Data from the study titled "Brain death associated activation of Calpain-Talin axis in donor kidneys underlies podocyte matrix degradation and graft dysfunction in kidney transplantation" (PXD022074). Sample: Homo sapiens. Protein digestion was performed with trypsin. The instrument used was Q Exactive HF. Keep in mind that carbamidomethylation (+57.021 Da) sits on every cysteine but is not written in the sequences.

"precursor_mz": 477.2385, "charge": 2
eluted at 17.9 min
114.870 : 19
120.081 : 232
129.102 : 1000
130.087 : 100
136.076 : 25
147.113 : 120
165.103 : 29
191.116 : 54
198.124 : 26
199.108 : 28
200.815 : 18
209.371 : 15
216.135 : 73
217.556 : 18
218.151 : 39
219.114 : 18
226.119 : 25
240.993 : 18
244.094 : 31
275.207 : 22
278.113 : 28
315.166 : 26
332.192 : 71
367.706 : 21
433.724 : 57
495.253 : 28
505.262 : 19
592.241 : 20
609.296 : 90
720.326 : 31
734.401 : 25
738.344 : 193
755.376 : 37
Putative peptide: SKENYNAK
Confidence: 99%
Lower-ranked matches: -
Molecular formula: C40H64N12O15; Bonds covered: 7 of 7; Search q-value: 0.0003; From protein: F-BAR domain only protein 2 (FCHO2, Q0JRZ9); Protein's organism: Homo sapiens; Measured neutral mass: 952.462 Da; Order taken from the database: none
What each peak is: y(1)-H2O = 129.102, y(6) = 738.344, y(1) = 147.113, y(1)-NH3 = 130.087, y(5) = 609.296, b(2) = 216.135, y(3) = 332.192, y(7)^2 = 433.724, y(2) = 218.151, y(6)-H2O = 720.326, b(2)-NH3 = 199.108, y(4) = 495.253, b(2)-H2O = 198.124, y(3)-NH3 = 315.166, imm. Y = 136.076